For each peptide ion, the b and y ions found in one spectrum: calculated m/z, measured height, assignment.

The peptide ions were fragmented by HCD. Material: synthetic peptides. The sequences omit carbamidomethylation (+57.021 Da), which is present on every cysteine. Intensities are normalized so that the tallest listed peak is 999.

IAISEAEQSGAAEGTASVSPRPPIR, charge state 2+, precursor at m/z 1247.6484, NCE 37
175.1190(659) "y1"
185.1284(375) "b2"
298.2125(101) "b3"
385.2445(88) "b4"
385.2558(88) "y3"
482.3085(999) "y4"
514.2871(57) "b5"
585.3243(81) "b6"
619.3542(262) "y12++"
683.8755(26) "y13++"
714.3668(85) "b7"
735.4624(137) "y6"
754.9126(90) "y15++"
783.4233(90) "y16++"
822.4944(110) "y7"
826.9394(121) "y17++"
890.9686(363) "y18++"
921.5629(41) "y8"
929.4575(43) "b9"
955.4899(88) "y19++"
986.4789(30) "b10"
991.0085(374) "y20++"
1008.5949(81) "y9"
1055.5242(48) "b22++"
1055.5298(48) "y21++"
1079.6320(42) "y10"
1099.0458(98) "y22++"
1155.5879(70) "y23++"
1180.6797(29) "y11"
1191.1064(33) "y24++"
1237.7012(240) "y12"
1366.7438(45) "y13"
1437.7809(65) "y14"
1565.8395(34) "y16"
1652.8715(52) "y17"

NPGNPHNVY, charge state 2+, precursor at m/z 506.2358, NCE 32
182.0812(724) "y1"
212.1030(328) "b2"
269.1244(231) "b3"
281.1496(170) "y2"
309.1432(999) "b6++"
315.1557(7) "y5++"
366.1646(383) "b7++"
372.1772(5) "y6++"
383.1674(113) "b4"
395.1925(51) "y3"
400.6879(5) "y7++"
415.6988(95) "b8++"
449.2143(786) "y8++"
532.2514(221) "y4"
617.2791(199) "b6"
629.3042(535) "y5"
731.3220(67) "b7"
743.3471(50) "y6"
800.3686(220) "y7"
830.3904(28) "b8"
897.4213(66) "y8"

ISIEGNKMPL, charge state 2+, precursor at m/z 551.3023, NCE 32
132.1019(179) "y1"
201.1234(323) "b2"
229.1547(999) "y2"
659.3545(115) "y6"
788.3971(125) "y7"
873.4499(280) "b8"
901.4811(59) "y8"
988.5132(177) "y9"

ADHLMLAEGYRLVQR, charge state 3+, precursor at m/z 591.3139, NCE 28
175.1190(72) "y1"
187.0713(14) "b2"
324.1302(311) "b3"
402.2459(15) "y3"
437.2143(130) "b4"
446.2616(169) "y7++"
510.7829(34) "y8++"
515.3300(16) "y4"
546.3015(142) "y9++"
568.2548(43) "b5"
602.8435(273) "y10++"
668.3637(999) "y11++"
681.3389(23) "b6"
724.9058(666) "y12++"
735.3821(27) "b13++"
752.3760(15) "b7"
793.4352(71) "y13++"
881.4186(23) "b8"

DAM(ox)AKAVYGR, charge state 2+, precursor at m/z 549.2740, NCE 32
175.1190(247) "y1"
187.0713(193) "b2"
232.1404(84) "y2"
334.1067(446) "b3"
347.2057(47) "y6++"
382.7243(75) "y7++"
395.2037(249) "y3"
405.1439(101) "b4"
456.2420(376) "y8++"
491.7606(379) "y9++"
494.2722(298) "y4"
565.3093(999) "y5"
604.2759(71) "b6"
693.4042(465) "y6"
703.3444(51) "b7"
764.4413(547) "y7"
866.4077(24) "b8"
911.4767(41) "y8"

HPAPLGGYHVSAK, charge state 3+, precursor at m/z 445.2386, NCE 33
147.1128(341) "y1"
218.1499(158) "y2"
235.1190(694) "b2"
271.1583(240) "y5++"
287.1608(61) "b6++"
305.1819(319) "y3"
306.1561(519) "b3"
352.6899(52) "y6++"
397.2032(56) "b8++"
403.2088(223) "b4"
404.2504(313) "y4"
409.7114(197) "y8++"
465.7327(252) "b9++"
514.7798(999) "y10++"
516.2929(51) "b5"
541.3093(312) "y5"
550.2984(251) "y11++"
558.7829(91) "b11++"
573.3143(43) "b6"
594.3015(71) "b12++"
598.8248(103) "y12++"
630.3358(199) "b7"
704.3726(97) "y6"
761.3940(154) "y7"
793.3992(285) "b8"
818.4155(869) "y8"
931.4996(306) "y9"
1028.5524(343) "y10"
1099.5895(54) "y11"

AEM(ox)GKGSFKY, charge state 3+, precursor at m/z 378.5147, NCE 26
182.0812(787) "y1"
201.0870(345) "b2"
310.1761(86) "y2"
348.1224(52) "b3"
393.7109(238) "y7++"
467.2286(999) "y8++"
531.7499(618) "y9++"
601.2980(207) "y5"
786.4145(118) "y7"

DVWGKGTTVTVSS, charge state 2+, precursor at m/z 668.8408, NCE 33
106.0499(173) "y1"
193.0819(999) "y2"
215.1026(417) "b2"
292.1503(90) "y3"
393.1980(38) "y4"
401.1819(153) "b3"
423.2112(29) "b8++"
440.2427(66) "y9++"
458.2034(94) "b4"
472.7455(22) "b9++"
523.2693(151) "b10++"
586.2984(52) "b5"
643.3198(34) "b6"
694.3618(30) "y7"
744.3675(123) "b7"
845.4152(251) "b8"
936.4996(62) "y10"
944.4836(211) "b9"
1045.5312(200) "b10"
1122.5790(50) "y11"
1144.5997(38) "b11"

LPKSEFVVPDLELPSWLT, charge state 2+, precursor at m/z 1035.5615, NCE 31
120.0655(25) "y1"
211.1441(252) "b2"
233.1496(194) "y2"
339.2391(209) "b3"
419.2289(111) "y3"
426.2711(90) "b4"
506.2609(25) "y4"
555.3137(143) "b5"
556.8030(65) "b10++"
603.3137(616) "y5"
613.3450(28) "b11++"
677.8663(56) "b12++"
702.3821(251) "b6"
716.3978(97) "y6"
801.4505(661) "b7"
900.5189(999) "b8"
930.4931(7) "y16++"
997.5717(23) "b9"

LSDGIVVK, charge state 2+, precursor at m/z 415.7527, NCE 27
147.1128(69) "y1"
201.1234(180) "b2"
246.1812(130) "y2"
315.6947(1) "y6++"
316.1503(8) "b3"
345.2496(107) "y3"
373.1718(72) "b4"
458.3337(12) "y4"
486.2558(8) "b5"
515.3552(187) "y5"
585.3243(6) "b6"
630.3821(505) "y6"
684.3926(1) "b7"
717.4141(999) "y7"

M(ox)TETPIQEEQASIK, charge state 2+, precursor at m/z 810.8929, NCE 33
147.1128(147) "y1"
249.0903(891) "b2"
260.1969(56) "y2"
347.2289(130) "y3"
378.1329(323) "b3"
418.2660(131) "y4"
479.1806(222) "b4"
546.3246(117) "y5"
571.8062(160) "y10++"
622.3301(44) "y11++"
675.3672(148) "y6"
804.4098(189) "y7"
932.4683(309) "y8"
1045.5524(107) "y9"
1142.6052(999) "y10"
1243.6528(218) "y11"
1372.6954(68) "y12"
1473.7432(25) "y13"

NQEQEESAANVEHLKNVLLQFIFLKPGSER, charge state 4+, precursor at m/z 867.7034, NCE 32
175.1190(241) "y1"
243.1088(999) "b2"
337.1850(55) "y6++"
372.1514(462) "b3"
448.2150(34) "y4"
467.2613(128) "y8++"
500.2100(87) "b4"
523.8033(102) "y9++"
545.2678(942) "y5"
597.3375(103) "y10++"
629.2526(77) "b5"
661.3668(112) "y11++"
673.3628(372) "y6"
713.7527(48) "y18+++"
717.9088(98) "y12++"
759.0486(46) "b20+++"
774.4509(81) "y13++"
786.4468(317) "y7"
827.8041(78) "y21+++"
851.4831(160) "y22+++"
881.0065(90) "y15++"
904.1728(357) "y24+++"
933.5153(538) "y8"
945.0540(146) "y16++"
947.1870(278) "y25+++"
990.2012(260) "y26+++"
1007.5328(86) "b26+++"
1017.4980(65) "b18++"
1026.5400(71) "b27+++"
1032.8875(210) "y27+++"
1046.5994(231) "y9"
1075.9016(228) "y28+++"
1134.6467(81) "y19++"
1193.6677(244) "y10"
1321.7263(109) "y11"
1434.8103(73) "y12"

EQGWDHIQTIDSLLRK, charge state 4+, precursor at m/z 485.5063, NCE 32
147.1128(54) "y1"
208.6526(23) "y3++"
258.1085(52) "b2"
265.1947(62) "y4++"
303.2139(85) "y2"
308.7107(348) "y5++"
315.1299(6) "b3"
315.8624(3) "y8+++"
366.2242(194) "y6++"
396.2433(6) "y10+++"
416.2980(475) "y3"
422.7662(75) "y7++"
441.9296(66) "y11+++"
473.2900(90) "y8++"
480.2719(214) "y12+++"
529.3820(170) "y4"
537.3193(63) "y9++"
542.2984(45) "y13+++"
548.2463(5) "b9++"
561.3055(182) "y14+++"
593.8613(80) "y10++"
598.3041(79) "b15+++"
616.4141(509) "y5"
662.3908(77) "y11++"
719.9042(97) "y12++"
731.4410(999) "y6"
753.2951(5) "b6"
841.4547(8) "y14++"
844.5251(100) "y7"
866.3792(4) "b7"
945.5728(80) "y8"
1073.6313(23) "y9"
1095.4854(4) "b9"
1186.7155(8) "y10"

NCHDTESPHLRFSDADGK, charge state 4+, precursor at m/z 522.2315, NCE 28
147.1128(189) "y1"
204.1343(916) "y2"
275.0808(170) "b2"
382.5281(127) "y10+++"
390.1983(53) "y4"
414.8790(248) "y11+++"
443.8897(69) "y12+++"
520.5865(41) "y14+++"
558.9288(70) "y15+++"
573.2885(234) "y10++"
604.6151(708) "y16+++"
621.8149(459) "y11++"
628.2640(999) "b16+++"
647.2711(128) "b17+++"
657.9586(139) "y17+++"
665.3309(275) "y12++"
729.8522(48) "y13++"
757.2570(111) "b6"